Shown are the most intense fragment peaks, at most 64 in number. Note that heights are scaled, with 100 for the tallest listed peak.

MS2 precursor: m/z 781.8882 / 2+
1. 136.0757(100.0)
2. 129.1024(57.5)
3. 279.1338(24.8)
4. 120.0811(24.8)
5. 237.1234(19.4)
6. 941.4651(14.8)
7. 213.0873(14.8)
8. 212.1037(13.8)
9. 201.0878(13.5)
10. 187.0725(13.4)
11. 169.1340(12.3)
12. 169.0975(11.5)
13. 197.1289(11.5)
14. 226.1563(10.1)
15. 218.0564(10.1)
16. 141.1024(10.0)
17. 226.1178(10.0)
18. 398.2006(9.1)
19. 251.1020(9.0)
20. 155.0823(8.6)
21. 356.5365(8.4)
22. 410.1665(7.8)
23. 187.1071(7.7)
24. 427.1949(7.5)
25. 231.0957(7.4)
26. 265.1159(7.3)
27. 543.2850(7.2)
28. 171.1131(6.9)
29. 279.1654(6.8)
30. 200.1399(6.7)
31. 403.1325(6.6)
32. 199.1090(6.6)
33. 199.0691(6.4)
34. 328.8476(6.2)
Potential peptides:
1) VPNSQKTGEIETYP, probability 0.75
Precursor neutral mass: 1561.762 Da
Fragment annotation: 136.0757 -> immonium Y; 279.1338 -> y2; 941.4651 -> b9; 169.1340 -> a2; 197.1289 -> b2; 398.2006 -> b4; 427.1949 -> int. PNSQ

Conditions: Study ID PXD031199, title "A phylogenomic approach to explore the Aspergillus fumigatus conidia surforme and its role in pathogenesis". Sample conditions: material: conidial surface peptides (trypsin shaving); medium: potato dextrose agar. Digestion was done with trypsin. Mass spectrometer: Q Exactive HF.